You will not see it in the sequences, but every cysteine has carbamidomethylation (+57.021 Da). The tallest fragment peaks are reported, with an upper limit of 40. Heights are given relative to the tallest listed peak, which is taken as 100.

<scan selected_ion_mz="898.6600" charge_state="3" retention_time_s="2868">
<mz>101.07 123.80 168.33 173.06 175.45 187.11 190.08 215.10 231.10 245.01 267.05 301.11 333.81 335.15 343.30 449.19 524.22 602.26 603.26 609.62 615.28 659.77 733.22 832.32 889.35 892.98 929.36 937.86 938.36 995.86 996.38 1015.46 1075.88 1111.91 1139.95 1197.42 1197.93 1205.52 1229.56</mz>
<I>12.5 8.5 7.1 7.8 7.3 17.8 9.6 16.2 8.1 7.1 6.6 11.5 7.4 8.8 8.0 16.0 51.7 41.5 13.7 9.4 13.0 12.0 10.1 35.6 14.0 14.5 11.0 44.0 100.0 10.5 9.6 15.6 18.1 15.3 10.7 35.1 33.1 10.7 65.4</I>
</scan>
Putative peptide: DGQGDACDPDDDN[+0.9840]DGVPDDRDNCR (fairly high, 90%)
Mods: deamidation on N13
Elemental formula: C99H148N34O51S2
Monoisotopic mass: 2692.9474 Da
Precursor mass error: +4.0 ppm
Protein match: Thrombospondin-2 (THBS2, P35442)
Species: Homo sapiens
Measured neutral mass: 2692.958 Da
Residues whose order the peaks leave open: D1-G2, G4-A6, P9-D10, D11-N13, G15-V16, P17-D21, C23-R24
Matched peaks:
- immonium Q, 101.07
- b2, 173.06
- b3, 301.11
- y2, 335.15
- y3, 449.19
- y8++, 524.22
- y10++, 602.26
- y11++, 659.77
- y14++, 832.32
- p-NH3+++, 892.98
- y16++, 938.36
- y17++, 995.86
- y18++, 1075.88
- y21++, 1197.42

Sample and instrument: The sample was prepared from Homo sapiens. Cleaved with trypsin. How were the ions fragmented? By HCD.